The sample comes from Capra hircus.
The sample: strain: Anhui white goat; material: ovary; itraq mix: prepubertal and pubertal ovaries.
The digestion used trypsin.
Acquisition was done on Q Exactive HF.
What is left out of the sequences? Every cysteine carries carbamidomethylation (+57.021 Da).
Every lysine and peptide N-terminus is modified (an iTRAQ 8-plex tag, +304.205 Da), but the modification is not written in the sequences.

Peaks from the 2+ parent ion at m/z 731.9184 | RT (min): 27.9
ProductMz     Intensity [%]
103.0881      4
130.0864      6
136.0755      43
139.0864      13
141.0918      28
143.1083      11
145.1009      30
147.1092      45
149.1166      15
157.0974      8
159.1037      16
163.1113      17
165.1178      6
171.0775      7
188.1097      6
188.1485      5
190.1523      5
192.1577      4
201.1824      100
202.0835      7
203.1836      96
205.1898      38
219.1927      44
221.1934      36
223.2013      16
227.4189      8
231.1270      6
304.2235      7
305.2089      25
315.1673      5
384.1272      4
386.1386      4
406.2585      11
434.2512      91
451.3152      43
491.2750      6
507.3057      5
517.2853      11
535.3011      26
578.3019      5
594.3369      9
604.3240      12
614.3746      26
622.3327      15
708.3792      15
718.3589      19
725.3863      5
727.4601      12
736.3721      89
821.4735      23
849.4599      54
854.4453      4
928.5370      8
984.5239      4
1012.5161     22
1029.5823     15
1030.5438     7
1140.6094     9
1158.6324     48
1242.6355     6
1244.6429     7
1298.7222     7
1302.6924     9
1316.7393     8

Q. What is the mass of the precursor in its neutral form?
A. From (m/z − 1.00728) × 2 we get 1461.822 Da.

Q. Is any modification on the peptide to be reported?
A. None.

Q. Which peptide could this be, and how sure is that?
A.
#1 ETSNLYK (99%)

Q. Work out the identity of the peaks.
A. Imm-Y = 136.0755; intact tag = 305.2089; a1+ = 406.2585; b1+ = 434.2512; y1+ = 451.3152; a2+ = 507.3057; b2-H2O+ = 517.2853; b2+ = 535.3011; a3+ = 594.3369; b3-H2O+ = 604.3240; y2+ = 614.3746; b3+ = 622.3327; a4+ = 708.3792; b4-H2O+ = 718.3589; y3+ = 727.4601; b4+ = 736.3721; b5+ = 849.4599; y5+ = 928.5370; a6+ = 984.5239; b6+ = 1012.5161; y6+ = 1029.5823

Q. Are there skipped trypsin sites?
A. It has none.

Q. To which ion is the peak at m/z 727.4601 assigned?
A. That peak, m/z 727.4601, is y3+: the last 3 residues (LYK), charge 1+.